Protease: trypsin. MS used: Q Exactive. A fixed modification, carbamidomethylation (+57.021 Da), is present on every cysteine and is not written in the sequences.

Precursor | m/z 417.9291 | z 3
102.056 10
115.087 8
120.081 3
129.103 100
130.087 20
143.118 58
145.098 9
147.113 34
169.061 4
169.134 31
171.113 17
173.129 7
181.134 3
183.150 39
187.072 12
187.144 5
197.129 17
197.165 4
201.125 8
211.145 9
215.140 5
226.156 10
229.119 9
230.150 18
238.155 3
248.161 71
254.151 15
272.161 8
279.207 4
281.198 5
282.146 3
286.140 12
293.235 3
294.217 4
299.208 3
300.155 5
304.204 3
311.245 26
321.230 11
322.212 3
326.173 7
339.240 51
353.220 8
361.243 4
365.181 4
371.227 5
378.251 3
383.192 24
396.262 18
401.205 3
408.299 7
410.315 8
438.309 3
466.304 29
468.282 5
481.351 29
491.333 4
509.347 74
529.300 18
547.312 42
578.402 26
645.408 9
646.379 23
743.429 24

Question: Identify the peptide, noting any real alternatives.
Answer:
#1 AVKPIPVEGITK, 0.99

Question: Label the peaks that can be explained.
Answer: imm E = 102.06, y(1)-H2O = 129.10, y(1)-NH3 = 130.09, a(2) = 143.12, y(1) = 147.11, int EG-H2O = 169.06, int PV-CO = 169.13, b(2) = 171.11, int PI-CO = 183.15, int EG = 187.07, int IT-CO = 187.14, int PV = 197.13, y(4)-NH3 2+ = 201.13, int PI = 211.15, int IT = 215.14, int KP = 226.16, int VE = 229.12, y(2)-H2O = 230.15, y(2) = 248.16, int GIT-H2O = 254.15, int GIT = 272.16, b(3)-H2O = 281.20, int EGI-H2O = 282.15, int VEG = 286.14, b(3) = 299.21, int EGI = 300.16, int PVE = 326.17, int KPI = 339.24, y(3) = 361.24, b(4)-H2O = 378.25, int PVEG = 383.19, b(4) = 396.26, int EGIT = 401.21, int VKPI = 438.31, y(9)-H2O 2+ = 468.28, a(5) = 481.35, b(5)-H2O = 491.33, b(5) = 509.35, y(5)-H2O = 529.30, y(5) = 547.31, y(6) = 646.38, y(7) = 743.43

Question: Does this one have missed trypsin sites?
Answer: None.

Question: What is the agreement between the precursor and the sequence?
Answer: The theoretical m/z is 417.9272, which gives an error of +4.5 ppm.